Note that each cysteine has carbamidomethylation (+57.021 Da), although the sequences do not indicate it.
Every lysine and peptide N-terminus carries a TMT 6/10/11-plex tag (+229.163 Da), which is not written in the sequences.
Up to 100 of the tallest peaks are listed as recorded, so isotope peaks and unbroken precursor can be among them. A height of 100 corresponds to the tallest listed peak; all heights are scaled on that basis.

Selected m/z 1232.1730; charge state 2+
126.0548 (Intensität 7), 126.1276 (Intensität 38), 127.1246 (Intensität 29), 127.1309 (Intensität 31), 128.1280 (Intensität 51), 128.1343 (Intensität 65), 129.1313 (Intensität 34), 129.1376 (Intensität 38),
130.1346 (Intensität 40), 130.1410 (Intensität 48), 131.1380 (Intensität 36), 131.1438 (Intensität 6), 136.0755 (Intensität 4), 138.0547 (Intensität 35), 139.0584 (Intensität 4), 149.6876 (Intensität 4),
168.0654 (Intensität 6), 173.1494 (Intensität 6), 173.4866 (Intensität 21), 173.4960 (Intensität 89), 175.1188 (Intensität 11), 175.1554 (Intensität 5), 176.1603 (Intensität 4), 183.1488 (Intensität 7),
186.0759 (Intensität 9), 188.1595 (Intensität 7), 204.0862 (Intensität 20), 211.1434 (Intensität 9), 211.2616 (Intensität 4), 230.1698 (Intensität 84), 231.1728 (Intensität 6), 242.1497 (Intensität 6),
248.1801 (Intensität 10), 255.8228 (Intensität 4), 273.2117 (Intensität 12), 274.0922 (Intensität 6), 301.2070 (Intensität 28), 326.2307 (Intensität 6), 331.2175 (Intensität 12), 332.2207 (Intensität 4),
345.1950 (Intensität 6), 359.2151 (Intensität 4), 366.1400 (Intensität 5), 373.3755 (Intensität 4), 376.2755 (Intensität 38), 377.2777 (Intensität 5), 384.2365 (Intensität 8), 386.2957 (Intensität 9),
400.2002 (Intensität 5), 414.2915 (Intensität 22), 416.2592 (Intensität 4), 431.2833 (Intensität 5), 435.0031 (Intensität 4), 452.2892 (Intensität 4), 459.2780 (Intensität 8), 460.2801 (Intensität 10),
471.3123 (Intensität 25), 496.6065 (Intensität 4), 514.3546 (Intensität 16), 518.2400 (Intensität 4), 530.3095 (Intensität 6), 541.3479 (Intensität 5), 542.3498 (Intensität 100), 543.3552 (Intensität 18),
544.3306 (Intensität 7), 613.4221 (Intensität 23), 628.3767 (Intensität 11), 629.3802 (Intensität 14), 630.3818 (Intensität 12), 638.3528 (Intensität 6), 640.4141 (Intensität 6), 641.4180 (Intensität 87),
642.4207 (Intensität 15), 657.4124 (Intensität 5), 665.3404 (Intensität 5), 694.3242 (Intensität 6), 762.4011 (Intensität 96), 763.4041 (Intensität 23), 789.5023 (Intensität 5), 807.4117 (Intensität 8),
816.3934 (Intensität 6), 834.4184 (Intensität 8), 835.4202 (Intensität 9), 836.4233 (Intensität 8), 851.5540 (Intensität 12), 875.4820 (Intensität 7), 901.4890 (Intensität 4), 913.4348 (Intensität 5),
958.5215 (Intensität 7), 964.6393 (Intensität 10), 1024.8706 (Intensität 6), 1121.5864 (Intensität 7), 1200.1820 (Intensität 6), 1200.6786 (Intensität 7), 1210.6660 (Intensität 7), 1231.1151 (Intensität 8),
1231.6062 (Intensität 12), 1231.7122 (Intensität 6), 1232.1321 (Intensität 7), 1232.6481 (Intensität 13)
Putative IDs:
  AIGAVPLIQGEYM[Oxidation]IPCEK (firm)
PTMs: oxidation on M13
Molecular formula: C105[13C]8H185N23[15N]2O31S2
Explained intensity: 67%
Cleavages seen: 10 of 17
Neutral mass: 2462.331 Da
Stretches of unproven order: P6-L7, Q9-M13, P15-E17
Peak identities:
reporter ion: 126.1276
reporter ion: 127.1246
reporter ion: 127.1309
reporter ion: 128.1280
reporter ion: 128.1343
reporter ion: 129.1313
reporter ion: 129.1376
reporter ion: 130.1346
reporter ion: 130.1410
reporter ion: 131.1380
reporter ion: 131.1438
imm Y: 136.0755
int PL-CO: 183.1488
int PL: 211.1434
cleaved tag: 230.1698
cleaved tag isotope: 231.1728
int IQ: 242.1497
a(1)+: 273.2117
b(1)+: 301.2070
y(1)+: 376.2755
y(1)+ isotope: 377.2777
a(2)+: 386.2957
b(2)+: 414.2915
int PLIQ: 452.2892
b(3)+: 471.3123
a(4)+: 514.3546
b(4)+: 542.3498
b(4)+ isotope: 543.3552
a(5)+: 613.4221
int PLIQGE: 638.3528
b(5)+: 641.4180
b(5)+ isotope: 642.4207
y(4)+: 762.4011
y(4)+ isotope: 763.4041
b(7)+: 851.5540
y(5)+: 875.4820
y(6)-CH4SO+: 958.5215
b(8)+: 964.6393
y(7)-CH4SO+: 1121.5864

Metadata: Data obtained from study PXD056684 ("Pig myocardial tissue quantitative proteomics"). The sample was taken from Sus scrofa domesticus. The sample: strain: Large White; material: myocardial tissue. The enzyme used for digestion was trypsin. For these measurements the instrument was Orbitrap Fusion and fragmentation was done by HCD.